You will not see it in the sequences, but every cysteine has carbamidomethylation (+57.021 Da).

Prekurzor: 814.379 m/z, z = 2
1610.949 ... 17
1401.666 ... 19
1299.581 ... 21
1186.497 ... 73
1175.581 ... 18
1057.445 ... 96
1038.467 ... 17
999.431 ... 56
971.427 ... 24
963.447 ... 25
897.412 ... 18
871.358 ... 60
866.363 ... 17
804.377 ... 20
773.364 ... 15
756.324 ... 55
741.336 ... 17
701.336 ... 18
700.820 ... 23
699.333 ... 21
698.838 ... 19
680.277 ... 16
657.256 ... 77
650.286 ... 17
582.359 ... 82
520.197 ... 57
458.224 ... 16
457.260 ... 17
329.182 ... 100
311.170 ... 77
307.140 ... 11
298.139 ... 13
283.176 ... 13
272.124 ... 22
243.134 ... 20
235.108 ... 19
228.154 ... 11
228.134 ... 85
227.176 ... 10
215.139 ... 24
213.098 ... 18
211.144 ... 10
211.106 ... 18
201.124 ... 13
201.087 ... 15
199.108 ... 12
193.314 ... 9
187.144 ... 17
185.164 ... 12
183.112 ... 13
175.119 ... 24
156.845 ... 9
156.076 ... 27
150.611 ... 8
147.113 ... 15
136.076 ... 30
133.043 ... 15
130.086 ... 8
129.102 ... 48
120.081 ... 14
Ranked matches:
#1 INTLESVDVHCFGH (99%)
Mods: only the fixed ones
Molecular formula: C70H106N20O23S
Calculated monoisotopic mass: 1626.7460 Da
Share of listed intensity explained: 55%
Bond coverage: 10 of 13
Protein: PX domain-containing protein kinase-like protein (PXK, Q7Z7A4)
Location: 327-340
Taxon: Homo sapiens
Neutral mass: 1626.743 Da
Fragment matches: imm(F) at 120.081, imm(C(cam)) at 133.043, y(1)+ at 156.076, internal TL-CO at 187.144, b(2)-NH3+ at 211.106, y(2)+ at 213.098, internal TL at 215.139, b(2)+ at 228.134, internal LE at 243.134, b(3)-H2O+ at 311.170, b(3)+ at 329.182, internal NTLE at 458.224, y(4)+ at 520.197, y(5)+ at 657.256, b(12)-H2O++ at 699.333, y(12)++ at 700.820, y(6)+ at 756.324, y(7)+ at 871.358, y(9)+ at 1057.445, y(10)+ at 1186.497, y(11)+ at 1299.581

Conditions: This sample is of Homo sapiens origin. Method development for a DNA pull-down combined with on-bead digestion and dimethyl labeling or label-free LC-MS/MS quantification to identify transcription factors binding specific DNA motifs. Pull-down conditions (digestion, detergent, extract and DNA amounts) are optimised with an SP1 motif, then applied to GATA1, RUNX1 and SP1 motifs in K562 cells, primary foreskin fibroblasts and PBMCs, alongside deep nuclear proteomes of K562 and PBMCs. The sample: material: peripheral blood mononuclear cell nuclear extract; treatment: none (nuclear proteome); extract: nuclear extract, FASP digest; method: label-free, SAX fractionation; fraction: SAX pH 6. Fragmentation used: HCD.